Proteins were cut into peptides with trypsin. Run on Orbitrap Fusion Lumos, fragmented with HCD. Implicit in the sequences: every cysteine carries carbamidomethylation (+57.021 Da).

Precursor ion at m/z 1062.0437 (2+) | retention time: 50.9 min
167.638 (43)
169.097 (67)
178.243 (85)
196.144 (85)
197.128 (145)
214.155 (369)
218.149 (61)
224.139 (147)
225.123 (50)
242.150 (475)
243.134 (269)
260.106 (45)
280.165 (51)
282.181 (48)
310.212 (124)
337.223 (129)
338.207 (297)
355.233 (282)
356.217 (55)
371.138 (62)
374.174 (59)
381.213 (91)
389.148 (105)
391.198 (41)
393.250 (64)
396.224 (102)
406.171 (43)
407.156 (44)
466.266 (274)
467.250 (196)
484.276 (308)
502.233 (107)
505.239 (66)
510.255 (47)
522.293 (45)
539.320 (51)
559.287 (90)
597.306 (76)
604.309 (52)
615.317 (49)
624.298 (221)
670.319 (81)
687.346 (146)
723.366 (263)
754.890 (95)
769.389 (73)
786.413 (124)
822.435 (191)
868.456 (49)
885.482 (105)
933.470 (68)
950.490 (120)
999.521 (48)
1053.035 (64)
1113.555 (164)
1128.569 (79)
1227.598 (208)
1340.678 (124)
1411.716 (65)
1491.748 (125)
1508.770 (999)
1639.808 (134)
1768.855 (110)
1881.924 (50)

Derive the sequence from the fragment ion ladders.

Converting the precursor at m/z 1062.0437 (2+) to neutral mass gives 2122.073 Da.

For the y series, read from the C-terminus and start from water plus a proton (19.018):
y2 218.149: +199.131 = a gap, perhaps A + K
y3 381.213: +163.064 = Y
y4 510.255: +129.042 = E
y5 624.298: +114.043 = N
y6 723.366: +99.068 = V
y7 822.435: +99.069 = V
y8 950.490: +128.055 = Q
y9 1113.555: +163.065 = Y
y10 1227.598: +114.043 = N
y11 1340.678: +113.080 = L/I
y12 1411.716: +71.038 = A
y13 1508.770: +97.054 = P
y14 1639.808: +131.038 = M
y15 1768.855: +129.047 = E
y16 1881.924: +113.069 = L/I
The last y ion falls 241.16 short of MH+, which corresponds to a gap, perhaps L/I + Q

Beginning at a proton (1.007), read the b ions from the N-terminus:
b2 242.150: +241.143 = a gap, perhaps L/I + Q
b3 355.233: +113.083 = L/I
b4 484.276: +129.043 = E
b5 615.317: +131.041 = M

Sequence with mass gaps: <gap 241.143>LEMPALNYQVVNEY<gap 199.131>. Leu and Ile weigh the same, so both are written L.

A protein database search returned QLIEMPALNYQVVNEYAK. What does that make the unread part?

241.143 Da is QL, whose residues add up to 241.143.
199.131 Da is AK, whose residues add up to 199.132.
Its calculated mass is 2122.077 Da, and the precursor gives 2122.073.

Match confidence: 0.99
Explained peaks:
- y13, 1508.770
- b2, 242.150
- a2, 214.155
- b4, 484.276
- b3-NH3, 338.207
- b3, 355.233
- b4-H2O, 466.266
- internal IE, 243.134
- y6, 723.366
- y5, 624.298
- y10, 1227.598
- b4-NH3, 467.250
- y7, 822.435
- y9, 1113.555
- b2-H2O, 224.139
- internal PALNYQ, 687.346
- y14, 1639.808
- b3-H2O, 337.223
- y13-NH3, 1491.748
- y11, 1340.678
- y8, 950.490
- y15, 1768.855
- internal PALN, 396.224
- y13 2+, 754.890
- y3, 381.213
- internal PALNY, 559.287
- b5-H2O, 597.306
- y8-NH3, 933.470
- internal PA, 169.097
- internal NYQV, 505.239
- y12, 1411.716
- precursor-H2O 2+, 1053.035
- y2, 218.149
- internal IEM, 374.174
- internal LIE, 356.217
- b2-NH3, 225.123
- y16, 1881.924
- b5, 615.317
- internal PAL, 282.181
- y4, 510.255
- internal NEY, 407.156
- internal NYQ, 406.171
- internal LNY, 391.198